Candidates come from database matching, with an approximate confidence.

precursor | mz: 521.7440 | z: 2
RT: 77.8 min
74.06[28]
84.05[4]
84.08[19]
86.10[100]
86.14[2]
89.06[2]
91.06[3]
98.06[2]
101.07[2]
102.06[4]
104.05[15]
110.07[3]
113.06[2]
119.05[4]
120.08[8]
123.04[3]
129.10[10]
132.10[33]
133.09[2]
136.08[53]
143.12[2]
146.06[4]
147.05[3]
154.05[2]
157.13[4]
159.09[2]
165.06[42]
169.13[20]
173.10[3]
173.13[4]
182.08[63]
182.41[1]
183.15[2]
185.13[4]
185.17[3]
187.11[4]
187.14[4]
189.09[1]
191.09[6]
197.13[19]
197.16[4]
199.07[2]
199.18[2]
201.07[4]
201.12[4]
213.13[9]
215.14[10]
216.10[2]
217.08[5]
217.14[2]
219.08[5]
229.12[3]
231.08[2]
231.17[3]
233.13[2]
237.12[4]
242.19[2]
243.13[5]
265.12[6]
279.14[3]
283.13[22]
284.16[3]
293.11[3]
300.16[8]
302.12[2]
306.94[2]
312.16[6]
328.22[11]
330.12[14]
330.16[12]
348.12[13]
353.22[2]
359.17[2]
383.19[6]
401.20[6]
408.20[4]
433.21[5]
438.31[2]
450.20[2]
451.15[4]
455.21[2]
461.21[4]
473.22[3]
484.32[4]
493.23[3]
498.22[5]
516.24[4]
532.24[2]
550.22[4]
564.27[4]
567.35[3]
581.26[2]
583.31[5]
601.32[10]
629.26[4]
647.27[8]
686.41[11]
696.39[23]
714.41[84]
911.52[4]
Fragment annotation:
86.10	L/I immonium
182.08	y1
136.08	Y immonium
74.06	T immonium
283.13	y2
104.05	M immonium
330.12	b3-H2O
348.12	b3
647.27	b6
300.16	int(IAD)
191.09	a2
401.20	int(SEIA)
265.12	y2-H2O
219.08	b2
433.21	a4
564.27	y5-H2O
102.06	E immonium
461.21	b4
84.05	E-H2O immonium
629.26	b6-H2O
201.07	b2-H2O
493.23	y4-H2O
532.24	b5
First choice: MSEIADLTY
Confidence: near certain
Other candidates: nothing close
Mods: none; Elemental formula: C45H71N9O17S; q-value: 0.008; Source protein: Epsin-1 (EPN1, Q9Y6I3); Protein's organism: Homo sapiens; Measured neutral mass: 1041.473 Da

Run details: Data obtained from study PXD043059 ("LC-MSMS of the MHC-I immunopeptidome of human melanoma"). The sample was obtained from Homo sapiens. The sample: extract: MHC class I immunoprecipitated peptides. The spectra come from peptides that were not subjected to protease digestion. Measurements were performed with orbitrap as the instrument.